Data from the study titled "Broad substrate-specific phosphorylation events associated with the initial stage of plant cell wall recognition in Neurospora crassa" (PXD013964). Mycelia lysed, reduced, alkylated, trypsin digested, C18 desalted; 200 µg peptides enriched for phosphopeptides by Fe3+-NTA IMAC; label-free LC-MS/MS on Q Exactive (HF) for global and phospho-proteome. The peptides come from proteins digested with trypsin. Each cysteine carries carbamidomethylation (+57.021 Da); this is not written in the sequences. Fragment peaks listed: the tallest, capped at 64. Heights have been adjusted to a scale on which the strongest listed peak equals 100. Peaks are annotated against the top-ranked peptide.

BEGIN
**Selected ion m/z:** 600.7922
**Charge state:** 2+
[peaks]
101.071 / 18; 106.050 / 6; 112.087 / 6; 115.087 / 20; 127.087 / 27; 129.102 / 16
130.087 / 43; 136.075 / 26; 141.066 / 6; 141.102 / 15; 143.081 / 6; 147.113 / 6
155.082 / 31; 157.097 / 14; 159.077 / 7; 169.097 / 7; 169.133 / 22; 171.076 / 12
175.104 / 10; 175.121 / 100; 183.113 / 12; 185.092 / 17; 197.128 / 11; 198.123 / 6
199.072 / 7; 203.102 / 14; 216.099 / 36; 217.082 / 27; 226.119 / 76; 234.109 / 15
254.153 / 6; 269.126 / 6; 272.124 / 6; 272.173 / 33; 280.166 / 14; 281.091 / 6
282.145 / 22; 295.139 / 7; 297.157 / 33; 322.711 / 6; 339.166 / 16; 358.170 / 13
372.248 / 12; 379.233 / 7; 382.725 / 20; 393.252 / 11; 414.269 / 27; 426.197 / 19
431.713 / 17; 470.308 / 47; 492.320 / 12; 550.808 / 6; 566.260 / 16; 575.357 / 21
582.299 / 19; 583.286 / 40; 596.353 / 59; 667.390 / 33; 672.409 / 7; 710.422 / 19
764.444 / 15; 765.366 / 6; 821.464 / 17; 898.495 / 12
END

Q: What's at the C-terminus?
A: Arginine, R.

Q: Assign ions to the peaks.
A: 175.121 y_1; 470.308 y_4; 765.366 y_7; 431.713 y_8^2+; 282.145 b_3; 339.166 b_4; 596.353 y_6-H3PO4; 667.390 y_7-H3PO4; 764.444 y_8-H3PO4; 382.725 y_8-H3PO4^2+; 821.464 y_9-H3PO4; 155.082 a_2; 254.153 a_3; 226.119 int(GPA); 101.071 Q immonium; 112.087 R-NH3 immonium

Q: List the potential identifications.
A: (pyro)-QAVGPAGS(ph)PVVR
Assignment confidence: secure, 99%
Alternative assignments: none close

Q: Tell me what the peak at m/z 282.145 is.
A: What appears at m/z 282.145 is b_3, namely the first 3 residues (QAV), charge 1+.